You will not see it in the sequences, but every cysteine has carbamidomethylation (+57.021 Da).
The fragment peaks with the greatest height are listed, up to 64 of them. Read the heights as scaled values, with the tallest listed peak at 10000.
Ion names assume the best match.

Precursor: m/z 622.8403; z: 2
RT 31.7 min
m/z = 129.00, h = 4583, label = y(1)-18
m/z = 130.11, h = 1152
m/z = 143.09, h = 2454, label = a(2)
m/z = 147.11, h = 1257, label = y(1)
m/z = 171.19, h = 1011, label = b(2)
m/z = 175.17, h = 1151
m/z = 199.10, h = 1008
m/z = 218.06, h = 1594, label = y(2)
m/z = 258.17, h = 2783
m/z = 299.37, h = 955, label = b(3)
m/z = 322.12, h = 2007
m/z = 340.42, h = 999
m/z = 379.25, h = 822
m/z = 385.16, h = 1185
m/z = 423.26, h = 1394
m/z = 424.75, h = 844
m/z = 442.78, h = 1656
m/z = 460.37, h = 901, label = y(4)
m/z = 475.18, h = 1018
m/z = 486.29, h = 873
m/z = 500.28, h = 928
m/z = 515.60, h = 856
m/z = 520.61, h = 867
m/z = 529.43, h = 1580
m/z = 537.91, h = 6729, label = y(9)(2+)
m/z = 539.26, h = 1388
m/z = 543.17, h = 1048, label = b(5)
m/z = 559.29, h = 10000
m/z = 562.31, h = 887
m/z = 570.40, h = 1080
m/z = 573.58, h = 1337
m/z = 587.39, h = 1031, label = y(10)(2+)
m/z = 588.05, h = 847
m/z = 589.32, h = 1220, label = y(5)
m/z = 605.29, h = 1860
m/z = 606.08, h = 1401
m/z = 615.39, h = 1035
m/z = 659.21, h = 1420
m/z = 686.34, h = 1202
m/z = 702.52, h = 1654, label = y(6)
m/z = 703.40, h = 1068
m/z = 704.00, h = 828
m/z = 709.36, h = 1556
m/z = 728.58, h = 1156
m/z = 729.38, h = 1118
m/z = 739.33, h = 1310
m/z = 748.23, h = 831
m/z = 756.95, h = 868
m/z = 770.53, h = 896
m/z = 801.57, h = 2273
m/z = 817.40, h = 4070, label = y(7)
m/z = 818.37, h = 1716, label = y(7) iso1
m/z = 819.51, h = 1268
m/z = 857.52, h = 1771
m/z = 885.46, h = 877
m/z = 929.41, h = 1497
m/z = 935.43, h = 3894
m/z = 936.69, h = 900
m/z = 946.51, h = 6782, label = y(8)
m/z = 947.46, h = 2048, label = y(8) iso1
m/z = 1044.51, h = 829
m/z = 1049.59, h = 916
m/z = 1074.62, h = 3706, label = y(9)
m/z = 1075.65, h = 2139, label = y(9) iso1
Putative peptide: AVKEDIELEAK [almost certain]
PTMs: none
Theoretical neutral mass: 1243.6660 Da
Precursor error: +0.1 ppm
Cleavages seen: 9 of 10
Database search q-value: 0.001
Precursor neutral mass: 1243.666 Da
Stretches of unproven order: L8-E9

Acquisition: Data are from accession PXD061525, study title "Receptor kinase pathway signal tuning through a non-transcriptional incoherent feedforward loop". organism=Arabidopsis thaliana. Experimental condition: treatment: CLE45 peptide; material: roots; dose: 20 nM; time: 3 h treatment; extract: anti-GFP immunoprecipitate, gel lane 15-250 kDa. Proteins were proteolysed with trypsin. MS/MS acquired on Orbitrap Fusion. Low-resolution MS/MS; allow 0.5 m/z on fragment masses.